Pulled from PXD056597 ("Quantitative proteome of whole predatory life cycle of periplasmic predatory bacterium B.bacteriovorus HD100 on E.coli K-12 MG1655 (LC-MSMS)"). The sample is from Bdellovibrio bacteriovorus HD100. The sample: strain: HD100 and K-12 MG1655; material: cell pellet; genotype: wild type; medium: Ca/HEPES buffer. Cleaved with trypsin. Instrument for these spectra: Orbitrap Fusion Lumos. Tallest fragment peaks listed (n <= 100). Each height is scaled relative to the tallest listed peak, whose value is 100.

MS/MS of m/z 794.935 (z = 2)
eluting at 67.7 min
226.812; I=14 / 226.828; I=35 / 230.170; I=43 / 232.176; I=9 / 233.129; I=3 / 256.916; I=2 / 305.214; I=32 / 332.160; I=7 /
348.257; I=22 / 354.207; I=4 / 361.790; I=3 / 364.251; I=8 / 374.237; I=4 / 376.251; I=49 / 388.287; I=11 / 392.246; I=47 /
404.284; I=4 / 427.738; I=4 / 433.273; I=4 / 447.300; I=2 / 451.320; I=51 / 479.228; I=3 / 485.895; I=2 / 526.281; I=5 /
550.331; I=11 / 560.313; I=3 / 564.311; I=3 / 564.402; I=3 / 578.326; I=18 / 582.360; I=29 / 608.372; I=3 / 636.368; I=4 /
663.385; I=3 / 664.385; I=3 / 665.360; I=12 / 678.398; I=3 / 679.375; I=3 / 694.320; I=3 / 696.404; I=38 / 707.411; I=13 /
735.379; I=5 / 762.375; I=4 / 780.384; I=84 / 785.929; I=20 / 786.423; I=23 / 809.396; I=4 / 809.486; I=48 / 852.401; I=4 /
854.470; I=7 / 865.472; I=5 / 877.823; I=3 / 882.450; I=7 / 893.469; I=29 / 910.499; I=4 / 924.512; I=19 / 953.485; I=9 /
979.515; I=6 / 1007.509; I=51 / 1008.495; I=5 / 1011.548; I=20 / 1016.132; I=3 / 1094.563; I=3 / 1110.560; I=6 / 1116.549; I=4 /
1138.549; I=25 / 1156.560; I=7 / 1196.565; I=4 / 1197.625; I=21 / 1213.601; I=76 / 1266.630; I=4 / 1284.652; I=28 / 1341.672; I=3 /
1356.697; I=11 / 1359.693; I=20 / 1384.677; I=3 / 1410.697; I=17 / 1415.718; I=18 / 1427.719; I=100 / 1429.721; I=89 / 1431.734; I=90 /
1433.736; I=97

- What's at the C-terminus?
  The residue is lysine (K).

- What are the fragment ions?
  451.32 (y1 +K[TMTpro]), 582.36 (y2 +M), 696.40 (y3 +N), 809.49 (y4 +L), 924.51 (y5 +D), 1011.55 (y6 +S), 1197.63 (y7 +W), 392.25 (b1 +[TMTpro]-S), 578.33 (b2 +W), 665.36 (b3 +S), 780.38 (b4 +D), 893.47 (b5 +L), 1007.51 (b6 +N), 1138.55 (b7 +M), 679.38 (y3-17), 560.31 (b2-18), 762.38 (b4-18), 364.25 (a1), 550.33 (a2), 865.47 (a5), 979.52 (a6), 1110.56 (a7), 785.93 (p-18^2+), 786.42 (p-17^2+), 305.21 (cleaved tag)

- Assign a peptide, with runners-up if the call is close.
  [TMTpro]-SWSDLNMK[TMTpro] (prob. 0.99)

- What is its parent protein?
  Soluble ligand binding domain-containing protein (Bd3283, Q6MI86), residues 104 to 111.

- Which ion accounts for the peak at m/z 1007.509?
  m/z 1007.509 is due to b6, that is, the first 6 residues (SWSDLN), charge 1+.

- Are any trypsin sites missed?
  Missed cleavages: none.

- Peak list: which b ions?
  b1, b2, b3, b4, b5, b6 and b7.